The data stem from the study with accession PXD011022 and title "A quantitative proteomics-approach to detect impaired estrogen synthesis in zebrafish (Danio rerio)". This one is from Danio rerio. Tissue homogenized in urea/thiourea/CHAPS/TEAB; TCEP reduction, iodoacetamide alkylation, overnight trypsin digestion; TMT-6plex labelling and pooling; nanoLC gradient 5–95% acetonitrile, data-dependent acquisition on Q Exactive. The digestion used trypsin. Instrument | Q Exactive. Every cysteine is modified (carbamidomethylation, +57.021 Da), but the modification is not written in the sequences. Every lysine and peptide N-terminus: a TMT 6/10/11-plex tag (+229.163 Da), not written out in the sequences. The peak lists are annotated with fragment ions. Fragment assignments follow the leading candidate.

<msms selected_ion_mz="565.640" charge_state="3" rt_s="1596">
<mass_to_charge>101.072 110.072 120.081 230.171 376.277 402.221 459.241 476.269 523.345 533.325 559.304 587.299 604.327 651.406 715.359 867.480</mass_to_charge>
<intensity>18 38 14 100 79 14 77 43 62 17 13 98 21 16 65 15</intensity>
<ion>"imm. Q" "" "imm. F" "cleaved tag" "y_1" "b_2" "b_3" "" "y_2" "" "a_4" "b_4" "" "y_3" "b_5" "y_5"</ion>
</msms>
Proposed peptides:
#1 DGGQQLTDQFK (prob. 99%)
Modifications: only the fixed ones
Theoretical neutral mass: 1693.9041 Da
Matched intensity: 83%
Species: Danio rerio
Residues the ladder does not order: D1-G2, T7-D8